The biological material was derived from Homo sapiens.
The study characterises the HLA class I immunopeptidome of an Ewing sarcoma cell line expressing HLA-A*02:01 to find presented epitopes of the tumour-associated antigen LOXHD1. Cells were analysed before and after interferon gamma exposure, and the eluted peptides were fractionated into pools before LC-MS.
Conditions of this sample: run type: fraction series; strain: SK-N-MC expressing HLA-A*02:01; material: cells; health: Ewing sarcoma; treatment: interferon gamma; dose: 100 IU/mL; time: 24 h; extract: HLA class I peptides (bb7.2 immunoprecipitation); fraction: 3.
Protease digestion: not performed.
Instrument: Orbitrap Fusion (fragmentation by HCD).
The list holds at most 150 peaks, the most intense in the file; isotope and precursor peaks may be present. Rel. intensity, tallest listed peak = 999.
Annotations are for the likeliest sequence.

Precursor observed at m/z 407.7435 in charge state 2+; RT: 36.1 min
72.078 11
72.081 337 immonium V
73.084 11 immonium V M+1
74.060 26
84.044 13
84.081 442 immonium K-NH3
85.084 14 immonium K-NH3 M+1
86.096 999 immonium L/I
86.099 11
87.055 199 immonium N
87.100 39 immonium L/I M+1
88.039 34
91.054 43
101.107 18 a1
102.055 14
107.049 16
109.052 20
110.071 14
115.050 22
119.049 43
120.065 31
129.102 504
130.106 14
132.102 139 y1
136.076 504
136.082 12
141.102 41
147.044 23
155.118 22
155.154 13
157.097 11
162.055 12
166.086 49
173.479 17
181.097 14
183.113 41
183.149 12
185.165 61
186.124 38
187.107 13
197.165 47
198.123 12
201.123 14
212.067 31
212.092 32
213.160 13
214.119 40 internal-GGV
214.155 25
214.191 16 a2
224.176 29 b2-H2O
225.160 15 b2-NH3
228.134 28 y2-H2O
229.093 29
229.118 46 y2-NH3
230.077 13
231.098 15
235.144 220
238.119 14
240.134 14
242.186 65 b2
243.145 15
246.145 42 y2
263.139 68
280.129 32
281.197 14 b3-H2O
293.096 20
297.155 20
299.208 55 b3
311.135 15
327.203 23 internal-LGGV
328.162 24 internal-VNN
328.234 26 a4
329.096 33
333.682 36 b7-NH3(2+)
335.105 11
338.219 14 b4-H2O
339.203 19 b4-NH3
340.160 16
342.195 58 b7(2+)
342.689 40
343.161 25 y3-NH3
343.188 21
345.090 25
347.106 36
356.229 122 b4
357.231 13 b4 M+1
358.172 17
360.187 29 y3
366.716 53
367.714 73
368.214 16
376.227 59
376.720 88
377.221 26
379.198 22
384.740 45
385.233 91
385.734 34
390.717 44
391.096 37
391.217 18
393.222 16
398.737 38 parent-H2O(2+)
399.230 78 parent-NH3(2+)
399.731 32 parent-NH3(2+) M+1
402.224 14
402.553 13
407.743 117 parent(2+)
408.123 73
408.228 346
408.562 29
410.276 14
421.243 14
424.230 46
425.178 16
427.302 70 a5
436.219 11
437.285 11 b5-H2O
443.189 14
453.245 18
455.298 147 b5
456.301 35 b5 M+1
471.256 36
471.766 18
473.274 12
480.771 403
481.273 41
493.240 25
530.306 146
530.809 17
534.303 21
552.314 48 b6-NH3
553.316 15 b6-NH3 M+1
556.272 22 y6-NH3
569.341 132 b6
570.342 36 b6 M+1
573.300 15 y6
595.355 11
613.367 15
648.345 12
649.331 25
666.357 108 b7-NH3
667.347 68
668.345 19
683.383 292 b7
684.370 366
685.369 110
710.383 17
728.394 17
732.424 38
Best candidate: KLGGVNNI
Reliability: 99%
Modifications: none
Calculated monoisotopic mass: 813.4709 Da
From protein: Protein argonaute-2 (AGO2, Q9UKV8)
Protein positions: 570-577
Precursor neutral mass: 813.472 Da